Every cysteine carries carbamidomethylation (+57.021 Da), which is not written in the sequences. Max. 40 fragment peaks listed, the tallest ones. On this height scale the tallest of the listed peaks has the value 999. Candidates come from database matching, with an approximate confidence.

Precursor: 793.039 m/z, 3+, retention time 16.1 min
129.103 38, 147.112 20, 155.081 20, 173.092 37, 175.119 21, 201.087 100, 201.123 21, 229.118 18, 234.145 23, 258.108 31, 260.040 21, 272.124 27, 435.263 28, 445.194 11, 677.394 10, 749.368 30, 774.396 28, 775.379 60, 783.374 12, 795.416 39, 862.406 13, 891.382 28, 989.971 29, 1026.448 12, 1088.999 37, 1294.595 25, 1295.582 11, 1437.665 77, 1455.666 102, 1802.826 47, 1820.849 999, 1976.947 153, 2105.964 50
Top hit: AEAEGVPSGERPTGEDESHVAPR, probability 90%
Modifications: none
Elemental formula: C97H153N31O39
Calculated monoisotopic mass: 2376.0942 Da
Explained intensity: 72%
Source protein: Spectrin beta chain (LOC411744, A0A7M7GUT9)
Taxon: Apis mellifera
Measured neutral mass: 2376.095 Da
Peak labels: {"173.092": "a2", "175.119": "y1", "201.087": "b2", "258.108": "AEG internal", "272.124": "b3", "795.416": "y7", "862.406": "y16^2", "891.382": "b18-NH3^2", "1294.595": "y12", "1802.826": "y17-H2O", "1820.849": "y17", "1976.947": "y19", "2105.964": "b21"}

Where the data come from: The sample analysed here came from Apis mellifera. Peptides were generated by digestion with trypsin. The instrument in this experiment was Q Exactive.